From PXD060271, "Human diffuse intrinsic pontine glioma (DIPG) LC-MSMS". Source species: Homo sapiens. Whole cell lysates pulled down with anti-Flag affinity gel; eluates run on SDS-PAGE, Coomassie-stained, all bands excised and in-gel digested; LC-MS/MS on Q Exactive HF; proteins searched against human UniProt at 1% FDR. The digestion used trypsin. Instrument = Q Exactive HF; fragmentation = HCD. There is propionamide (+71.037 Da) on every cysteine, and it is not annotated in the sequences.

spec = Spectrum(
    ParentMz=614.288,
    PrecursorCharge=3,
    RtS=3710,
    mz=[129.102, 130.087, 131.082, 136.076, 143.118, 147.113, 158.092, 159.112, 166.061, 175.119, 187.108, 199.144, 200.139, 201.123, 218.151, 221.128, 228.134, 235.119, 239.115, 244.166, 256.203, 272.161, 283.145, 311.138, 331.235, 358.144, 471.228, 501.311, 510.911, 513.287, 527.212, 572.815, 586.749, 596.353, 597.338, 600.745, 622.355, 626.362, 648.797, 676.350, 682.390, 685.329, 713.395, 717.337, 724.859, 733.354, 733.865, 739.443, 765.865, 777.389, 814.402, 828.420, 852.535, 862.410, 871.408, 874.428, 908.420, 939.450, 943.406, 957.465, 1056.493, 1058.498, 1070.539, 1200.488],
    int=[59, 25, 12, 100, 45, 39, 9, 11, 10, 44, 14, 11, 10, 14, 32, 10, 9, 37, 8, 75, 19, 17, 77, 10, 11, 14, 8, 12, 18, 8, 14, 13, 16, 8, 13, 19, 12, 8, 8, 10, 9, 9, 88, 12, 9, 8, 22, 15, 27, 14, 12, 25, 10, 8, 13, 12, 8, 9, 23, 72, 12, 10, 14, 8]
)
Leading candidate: FYPHTHNM[Oxidation]DGFFIAK
P(correct): 99%
Runners-up: none close
Modifications: oxidation on M8; Molecular formula: C87H117N21O22S; Calculated monoisotopic mass: 1839.8403 Da; Intensity explained: 36%; Bonds covered: 8 of 14; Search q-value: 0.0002; Taxon: Homo sapiens; Neutral mass: 1839.842 Da; Order taken from the database: F1-Y2, T5-H6, N7-D9, G10-F12
Peaks accounted for: 147.113 -> y1, 218.151 -> y2, 331.235 -> y3, 682.390 -> y6, 1058.498 -> y9, 648.797 -> y11^2+, 717.337 -> y12^2+, 765.865 -> y13^2+, 510.911 -> y13^3+, 311.138 -> b2, 129.102 -> y1-H2O, 130.087 -> y1-NH3, 200.139 -> y2-H2O, 201.123 -> y2-NH3, 733.865 -> y13-CH4SO^2+, 283.145 -> a2, 136.076 -> imm Y